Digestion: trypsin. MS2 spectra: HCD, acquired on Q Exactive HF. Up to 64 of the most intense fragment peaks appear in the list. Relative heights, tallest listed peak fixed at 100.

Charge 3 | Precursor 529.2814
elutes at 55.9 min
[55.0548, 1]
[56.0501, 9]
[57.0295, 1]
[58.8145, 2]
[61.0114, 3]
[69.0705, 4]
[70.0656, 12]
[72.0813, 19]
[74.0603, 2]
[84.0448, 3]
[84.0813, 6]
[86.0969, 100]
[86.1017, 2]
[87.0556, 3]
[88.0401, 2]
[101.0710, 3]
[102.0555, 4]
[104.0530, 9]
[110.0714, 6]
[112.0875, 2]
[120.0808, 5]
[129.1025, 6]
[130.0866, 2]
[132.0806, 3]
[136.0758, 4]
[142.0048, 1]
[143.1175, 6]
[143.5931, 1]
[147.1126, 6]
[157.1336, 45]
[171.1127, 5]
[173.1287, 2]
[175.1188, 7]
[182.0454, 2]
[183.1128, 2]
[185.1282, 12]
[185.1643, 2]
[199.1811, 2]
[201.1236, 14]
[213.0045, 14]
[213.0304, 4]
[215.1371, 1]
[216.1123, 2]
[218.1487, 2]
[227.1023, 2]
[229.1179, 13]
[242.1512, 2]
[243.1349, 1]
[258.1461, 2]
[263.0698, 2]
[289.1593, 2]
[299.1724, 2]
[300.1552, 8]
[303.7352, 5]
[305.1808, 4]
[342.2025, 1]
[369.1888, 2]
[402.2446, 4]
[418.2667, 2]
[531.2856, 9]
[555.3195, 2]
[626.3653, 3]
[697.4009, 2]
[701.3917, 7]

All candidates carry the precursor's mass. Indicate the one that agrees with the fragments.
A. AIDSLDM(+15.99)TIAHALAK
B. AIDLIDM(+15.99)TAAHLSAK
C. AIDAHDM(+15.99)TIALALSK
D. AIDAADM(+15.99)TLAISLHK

Selected: B, AIDLIDM(+15.99)TAAHLSAK. b and y ions with a match: 5 for A, 10 for B, 5 for C and 4 for D.

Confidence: 0.99
Annotation:
ion	m/z
y(1)++	74.0603
imm K-NH3	84.0813
imm L/I	86.0969
imm D	88.0401
imm M	104.0530
imm H	110.0714
y(1)-H2O	129.1025
y(1)-NH3	130.0866
y(1)	147.1126
a(2)	157.1336
b(2)	185.1282
y(2)-NH3	201.1236
y(2)	218.1487
int ID	229.1179
int DM(+15.99)	263.0698
b(3)	300.1552
y(3)	305.1808
int IDL	342.2025
y(4)	418.2667
y(5)	555.3195
y(6)	626.3653
y(7)	697.4009